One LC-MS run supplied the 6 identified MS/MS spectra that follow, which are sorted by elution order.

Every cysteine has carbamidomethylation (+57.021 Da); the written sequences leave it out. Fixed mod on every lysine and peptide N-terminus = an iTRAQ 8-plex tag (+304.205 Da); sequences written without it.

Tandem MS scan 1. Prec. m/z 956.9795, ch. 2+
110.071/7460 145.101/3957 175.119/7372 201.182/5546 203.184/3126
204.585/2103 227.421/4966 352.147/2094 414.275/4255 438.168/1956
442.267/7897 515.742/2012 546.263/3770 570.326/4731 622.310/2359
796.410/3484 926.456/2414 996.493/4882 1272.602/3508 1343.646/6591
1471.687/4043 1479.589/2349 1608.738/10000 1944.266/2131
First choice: HQAFEAELHANADR (secure, 99%)
Modified residues: only the fixed ones; Formula: C75[13C]7H125N26[15N]O26; Matched intensity: 56%; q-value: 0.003
Annotation:
110.071/7460 [H immonium] 145.101/3957 [none] 175.119/7372 [y1+] 201.182/5546 [none] 203.184/3126 [none]
204.585/2103 [none] 227.421/4966 [none] 352.147/2094 [none] 414.275/4255 [a1+] 438.168/1956 [none]
442.267/7897 [b1+] 515.742/2012 [none] 546.263/3770 [y5+] 570.326/4731 [b2+] 622.310/2359 [none]
796.410/3484 [y7+] 926.456/2414 [none] 996.493/4882 [y9+] 1272.602/3508 [y11+] 1343.646/6591 [y12+]
1471.687/4043 [y13+] 1479.589/2349 [none] 1608.738/10000 [none] 1944.266/2131 [none]

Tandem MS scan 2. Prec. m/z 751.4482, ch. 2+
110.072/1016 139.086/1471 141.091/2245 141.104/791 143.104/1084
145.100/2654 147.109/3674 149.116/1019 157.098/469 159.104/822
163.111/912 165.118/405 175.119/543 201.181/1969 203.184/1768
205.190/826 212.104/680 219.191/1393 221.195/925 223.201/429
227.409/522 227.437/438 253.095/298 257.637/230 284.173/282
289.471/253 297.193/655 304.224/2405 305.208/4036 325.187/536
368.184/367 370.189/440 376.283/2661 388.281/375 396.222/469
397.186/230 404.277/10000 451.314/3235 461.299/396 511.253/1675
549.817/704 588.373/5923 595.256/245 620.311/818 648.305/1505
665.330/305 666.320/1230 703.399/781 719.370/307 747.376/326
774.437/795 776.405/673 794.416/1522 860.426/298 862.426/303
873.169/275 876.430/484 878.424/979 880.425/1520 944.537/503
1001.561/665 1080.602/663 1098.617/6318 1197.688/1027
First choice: VPGGLADHK (secure, 99%)
Modified residues: only the fixed ones; Formula: C53[13C]14H112N18[15N]2O18; Matched intensity: 46%; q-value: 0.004
Annotation:
110.072/1016 [H immonium] 139.086/1471 [none] 141.091/2245 [none] 141.104/791 [none] 143.104/1084 [none]
145.100/2654 [none] 147.109/3674 [none] 149.116/1019 [none] 157.098/469 [none] 159.104/822 [none]
163.111/912 [none] 165.118/405 [none] 175.119/543 [none] 201.181/1969 [none] 203.184/1768 [none]
205.190/826 [none] 212.104/680 [int(PGG)] 219.191/1393 [none] 221.195/925 [none] 223.201/429 [none]
227.409/522 [none] 227.437/438 [none] 253.095/298 [none] 257.637/230 [none] 284.173/282 [none]
289.471/253 [none] 297.193/655 [none] 304.224/2405 [none] 305.208/4036 [whole tag] 325.187/536 [int(PGGL)]
368.184/367 [none] 370.189/440 [none] 376.283/2661 [a1+] 388.281/375 [none] 396.222/469 [int(PGGLA)]
397.186/230 [none] 404.277/10000 [b1+] 451.314/3235 [y1+] 461.299/396 [none] 511.253/1675 [none]
549.817/704 [none] 588.373/5923 [y2+] 595.256/245 [none] 620.311/818 [none] 648.305/1505 [none]
665.330/305 [none] 666.320/1230 [none] 703.399/781 [y3+] 719.370/307 [none] 747.376/326 [none]
774.437/795 [y4+] 776.405/673 [none] 794.416/1522 [none] 860.426/298 [none] 862.426/303 [none]
873.169/275 [none] 876.430/484 [none] 878.424/979 [none] 880.425/1520 [none] 944.537/503 [y6+]
1001.561/665 [y7+] 1080.602/663 [y8-H2O+] 1098.617/6318 [y8+] 1197.688/1027 [none]

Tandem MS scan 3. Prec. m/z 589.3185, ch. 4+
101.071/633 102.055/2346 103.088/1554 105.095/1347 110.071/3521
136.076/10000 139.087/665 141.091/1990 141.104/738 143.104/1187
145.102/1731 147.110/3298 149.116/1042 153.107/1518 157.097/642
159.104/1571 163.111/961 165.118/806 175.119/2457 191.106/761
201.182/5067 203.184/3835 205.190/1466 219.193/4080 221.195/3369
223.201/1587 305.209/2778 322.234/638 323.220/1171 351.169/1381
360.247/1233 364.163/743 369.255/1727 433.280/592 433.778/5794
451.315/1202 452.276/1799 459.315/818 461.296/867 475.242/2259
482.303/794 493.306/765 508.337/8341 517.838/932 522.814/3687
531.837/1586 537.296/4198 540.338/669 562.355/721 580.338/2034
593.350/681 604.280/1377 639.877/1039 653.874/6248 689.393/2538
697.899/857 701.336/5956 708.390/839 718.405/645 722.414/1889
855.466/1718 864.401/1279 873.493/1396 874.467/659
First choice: KEPVDEALYPEHYR (secure, 99%)
Modified residues: only the fixed ones; Formula: C93[13C]14H164N26[15N]2O31; Matched intensity: 42%; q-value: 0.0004
Annotation:
101.071/633 [none] 102.055/2346 [E immonium] 103.088/1554 [none] 105.095/1347 [none] 110.071/3521 [H immonium]
136.076/10000 [Y immonium] 139.087/665 [none] 141.091/1990 [none] 141.104/738 [none] 143.104/1187 [none]
145.102/1731 [none] 147.110/3298 [none] 149.116/1042 [none] 153.107/1518 [none] 157.097/642 [none]
159.104/1571 [none] 163.111/961 [none] 165.118/806 [none] 175.119/2457 [y1+] 191.106/761 [none]
201.182/5067 [none] 203.184/3835 [none] 205.190/1466 [none] 219.193/4080 [none] 221.195/3369 [none]
223.201/1587 [none] 305.209/2778 [whole tag] 322.234/638 [none] 323.220/1171 [none] 351.169/1381 [y5++]
360.247/1233 [none] 364.163/743 [int(PEH)] 369.255/1727 [b1++] 433.280/592 [none] 433.778/5794 [b2++]
451.315/1202 [none] 452.276/1799 [none] 459.315/818 [none] 461.296/867 [none] 475.242/2259 [y3+]
482.303/794 [b3++] 493.306/765 [none] 508.337/8341 [none] 517.838/932 [none] 522.814/3687 [none]
531.837/1586 [b4++] 537.296/4198 [none] 540.338/669 [none] 562.355/721 [none] 580.338/2034 [b5-H2O++]
593.350/681 [none] 604.280/1377 [y4+] 639.877/1039 [none] 653.874/6248 [b6++] 689.393/2538 [b7++]
697.899/857 [none] 701.336/5956 [y5+] 708.390/839 [none] 718.405/645 [none] 722.414/1889 [none]
855.466/1718 [none] 864.401/1279 [y6+] 873.493/1396 [none] 874.467/659 [none]

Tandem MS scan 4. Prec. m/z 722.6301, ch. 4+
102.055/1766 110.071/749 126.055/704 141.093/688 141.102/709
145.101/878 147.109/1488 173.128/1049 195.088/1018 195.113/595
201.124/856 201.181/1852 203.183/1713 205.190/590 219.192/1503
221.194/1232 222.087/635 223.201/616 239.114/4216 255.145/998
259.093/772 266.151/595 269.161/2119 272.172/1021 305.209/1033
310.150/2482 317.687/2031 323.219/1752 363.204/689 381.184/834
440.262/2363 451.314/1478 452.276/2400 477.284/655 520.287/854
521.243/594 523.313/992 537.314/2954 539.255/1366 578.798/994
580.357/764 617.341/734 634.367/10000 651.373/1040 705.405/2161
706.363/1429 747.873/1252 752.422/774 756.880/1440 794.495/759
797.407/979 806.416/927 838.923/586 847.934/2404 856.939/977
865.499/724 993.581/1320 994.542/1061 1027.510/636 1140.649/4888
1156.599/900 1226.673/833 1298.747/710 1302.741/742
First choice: THAAGTPSEPSATVTVEELAPPPAPR (probable, 90%)
Modified residues: only the fixed ones; Formula: C119[13C]7H203N34[15N]O42; Matched intensity: 49%; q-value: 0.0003
Annotation:
102.055/1766 [E immonium] 110.071/749 [H immonium] 126.055/704 [none] 141.093/688 [none] 141.102/709 [none]
145.101/878 [none] 147.109/1488 [none] 173.128/1049 [int(TV-CO)] 195.088/1018 [none] 195.113/595 [int(PP)]
201.124/856 [int(TV)] 201.181/1852 [none] 203.183/1713 [none] 205.190/590 [none] 219.192/1503 [none]
221.194/1232 [none] 222.087/635 [none] 223.201/616 [none] 239.114/4216 [none] 255.145/998 [y2-NH3+]
259.093/772 [int(EE)] 266.151/595 [int(APP)] 269.161/2119 [y5++] 272.172/1021 [y2+] 305.209/1033 [none]
310.150/2482 [none] 317.687/2031 [y6++] 323.219/1752 [none] 363.204/689 [int(APPP)] 381.184/834 [none]
440.262/2363 [y4+] 451.314/1478 [none] 452.276/2400 [none] 477.284/655 [none] 520.287/854 [y5-NH3+]
521.243/594 [none] 523.313/992 [none] 537.314/2954 [y5+] 539.255/1366 [none] 578.798/994 [b9++]
580.357/764 [none] 617.341/734 [y6-NH3+] 634.367/10000 [y6+] 651.373/1040 [none] 705.405/2161 [y7+]
706.363/1429 [b12++] 747.873/1252 [b13-H2O++] 752.422/774 [none] 756.880/1440 [b13++] 794.495/759 [none]
797.407/979 [b14-H2O++] 806.416/927 [b14++] 838.923/586 [none] 847.934/2404 [b15-H2O++] 856.939/977 [b15++]
865.499/724 [none] 993.581/1320 [none] 994.542/1061 [none] 1027.510/636 [none] 1140.649/4888 [none]
1156.599/900 [b9+] 1226.673/833 [none] 1298.747/710 [none] 1302.741/742 [none]

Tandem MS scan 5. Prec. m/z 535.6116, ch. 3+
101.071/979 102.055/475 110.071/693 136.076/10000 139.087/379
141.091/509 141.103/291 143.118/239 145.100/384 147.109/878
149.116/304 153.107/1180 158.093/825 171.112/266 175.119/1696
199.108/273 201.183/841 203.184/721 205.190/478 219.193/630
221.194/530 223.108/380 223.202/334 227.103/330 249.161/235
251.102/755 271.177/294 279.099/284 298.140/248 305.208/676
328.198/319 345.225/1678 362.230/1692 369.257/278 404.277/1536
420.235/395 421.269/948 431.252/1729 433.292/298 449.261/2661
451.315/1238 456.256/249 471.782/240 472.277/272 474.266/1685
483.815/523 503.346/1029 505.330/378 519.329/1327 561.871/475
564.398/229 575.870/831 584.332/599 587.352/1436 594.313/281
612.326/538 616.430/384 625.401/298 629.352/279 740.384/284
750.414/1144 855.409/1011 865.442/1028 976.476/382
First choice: GSYQDYLEGLR (secure, 99%)
Modified residues: only the fixed ones; Formula: C64[13C]7H109N18[15N]O23; Matched intensity: 63%; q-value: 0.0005; Protein's organism: Capra hircus
Annotation:
101.071/979 [Q immonium] 102.055/475 [E immonium] 110.071/693 [none] 136.076/10000 [Y immonium] 139.087/379 [none]
141.091/509 [none] 141.103/291 [none] 143.118/239 [int(GL-CO)] 145.100/384 [none] 147.109/878 [none]
149.116/304 [none] 153.107/1180 [none] 158.093/825 [y1-NH3+] 171.112/266 [int(GL)] 175.119/1696 [y1+]
199.108/273 [none] 201.183/841 [none] 203.184/721 [none] 205.190/478 [none] 219.193/630 [none]
221.194/530 [none] 223.108/380 [int(SY-CO)] 223.202/334 [none] 227.103/330 [none] 249.161/235 [none]
251.102/755 [int(SY)] 271.177/294 [y2-NH3+] 279.099/284 [int(DY)] 298.140/248 [none] 305.208/676 [none]
328.198/319 [y3-NH3+] 345.225/1678 [y3+] 362.230/1692 [b1+] 369.257/278 [none] 404.277/1536 [none]
420.235/395 [none] 421.269/948 [a2+] 431.252/1729 [b2-H2O+] 433.292/298 [none] 449.261/2661 [b2+]
451.315/1238 [none] 456.256/249 [y4-H2O+] 471.782/240 [none] 472.277/272 [none] 474.266/1685 [y4+]
483.815/523 [none] 503.346/1029 [none] 505.330/378 [none] 519.329/1327 [none] 561.871/475 [none]
564.398/229 [none] 575.870/831 [none] 584.332/599 [a3+] 587.352/1436 [y5+] 594.313/281 [b3-H2O+]
612.326/538 [b3+] 616.430/384 [none] 625.401/298 [none] 629.352/279 [none] 740.384/284 [b4+]
750.414/1144 [y6+] 855.409/1011 [b5+] 865.442/1028 [y7+] 976.476/382 [y8-NH3+]

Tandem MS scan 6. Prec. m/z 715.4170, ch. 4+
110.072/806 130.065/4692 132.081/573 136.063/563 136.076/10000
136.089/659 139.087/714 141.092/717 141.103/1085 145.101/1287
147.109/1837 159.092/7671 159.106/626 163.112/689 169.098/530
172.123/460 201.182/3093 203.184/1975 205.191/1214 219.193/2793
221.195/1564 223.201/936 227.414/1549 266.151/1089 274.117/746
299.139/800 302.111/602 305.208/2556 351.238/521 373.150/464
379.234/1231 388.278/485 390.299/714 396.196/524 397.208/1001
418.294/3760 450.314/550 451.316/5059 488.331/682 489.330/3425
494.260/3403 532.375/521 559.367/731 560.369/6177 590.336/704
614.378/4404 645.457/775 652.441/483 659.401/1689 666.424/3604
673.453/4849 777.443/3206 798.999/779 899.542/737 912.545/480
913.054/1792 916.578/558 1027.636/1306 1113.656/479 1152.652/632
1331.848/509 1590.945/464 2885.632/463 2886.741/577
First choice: LAALPEKPPAIDWAYYK (secure, 99%)
Modified residues: only the fixed ones; Formula: C116[13C]21H212N29[15N]3O33; Matched intensity: 61%; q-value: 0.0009
Annotation:
110.072/806 [none] 130.065/4692 [none] 132.081/573 [none] 136.063/563 [none] 136.076/10000 [Y immonium]
136.089/659 [none] 139.087/714 [none] 141.092/717 [none] 141.103/1085 [none] 145.101/1287 [none]
147.109/1837 [none] 159.092/7671 [W immonium] 159.106/626 [none] 163.112/689 [none] 169.098/530 [none]
172.123/460 [none] 201.182/3093 [none] 203.184/1975 [none] 205.191/1214 [none] 219.193/2793 [none]
221.195/1564 [none] 223.201/936 [none] 227.414/1549 [none] 266.151/1089 [none] 274.117/746 [int(DW-CO)]
299.139/800 [none] 302.111/602 [int(DW)] 305.208/2556 [none] 351.238/521 [none] 373.150/464 [int(DWA)]
379.234/1231 [int(PPAI)] 388.278/485 [none] 390.299/714 [a1+] 396.196/524 [none] 397.208/1001 [int(PAID)]
418.294/3760 [b1+] 450.314/550 [none] 451.316/5059 [y1+] 488.331/682 [none] 489.330/3425 [b2+]
494.260/3403 [int(PPAID)] 532.375/521 [a3+] 559.367/731 [none] 560.369/6177 [b3+] 590.336/704 [none]
614.378/4404 [y2+] 645.457/775 [a4+] 652.441/483 [none] 659.401/1689 [int(PEK)] 666.424/3604 [b7++]
673.453/4849 [b4+] 777.443/3206 [y3+] 798.999/779 [b10++] 899.542/737 [b6+] 912.545/480 [none]
913.054/1792 [b12++] 916.578/558 [none] 1027.636/1306 [none] 1113.656/479 [none] 1152.652/632 [none]
1331.848/509 [b7+] 1590.945/464 [none] 2885.632/463 [none] 2886.741/577 [none]

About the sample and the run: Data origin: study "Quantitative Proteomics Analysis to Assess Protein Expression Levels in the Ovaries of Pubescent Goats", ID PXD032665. The sample was sourced from Capra hircus. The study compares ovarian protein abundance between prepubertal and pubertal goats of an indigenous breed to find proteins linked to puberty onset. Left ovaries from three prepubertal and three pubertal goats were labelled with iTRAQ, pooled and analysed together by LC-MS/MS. Digestion was done with trypsin. Analysis was carried out on Q Exactive HF.